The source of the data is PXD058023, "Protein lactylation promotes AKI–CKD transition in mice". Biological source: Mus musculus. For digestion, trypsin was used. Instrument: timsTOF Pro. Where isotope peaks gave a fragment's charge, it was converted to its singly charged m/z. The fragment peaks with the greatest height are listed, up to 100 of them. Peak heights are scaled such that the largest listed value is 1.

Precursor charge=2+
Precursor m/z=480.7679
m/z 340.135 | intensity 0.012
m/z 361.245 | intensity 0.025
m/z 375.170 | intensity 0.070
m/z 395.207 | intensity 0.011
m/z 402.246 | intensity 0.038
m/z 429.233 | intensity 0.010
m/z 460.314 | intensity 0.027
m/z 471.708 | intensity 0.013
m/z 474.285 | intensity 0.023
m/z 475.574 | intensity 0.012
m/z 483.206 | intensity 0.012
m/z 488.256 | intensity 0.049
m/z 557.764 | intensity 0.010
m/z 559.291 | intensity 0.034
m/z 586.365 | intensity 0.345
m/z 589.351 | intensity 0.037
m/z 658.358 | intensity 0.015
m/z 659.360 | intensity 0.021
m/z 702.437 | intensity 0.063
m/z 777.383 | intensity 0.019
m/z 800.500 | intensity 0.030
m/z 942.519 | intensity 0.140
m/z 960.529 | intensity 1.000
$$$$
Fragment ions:
y3 +VQR 402.246
y5 +LA 586.365
y6 +K(hib) 800.500
b2 +C(cam)K(hib) 375.170
b3 +L 488.256
b4 +A 559.291
b5 +V 658.358
precursor 960.529
Plausible peptides:
1) C(cam)K(hib)LAVQR (90%)
Chemical formula: C40H73N13O12S
Theoretical neutral mass: 959.5222 Da
Cleavages seen: 5 of 6
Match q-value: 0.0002
Source protein: Quinone oxidoreductase-like protein 2 (Cryzl2, Q3UNZ8)
Location: 202-208
Precursor neutral mass: 959.521 Da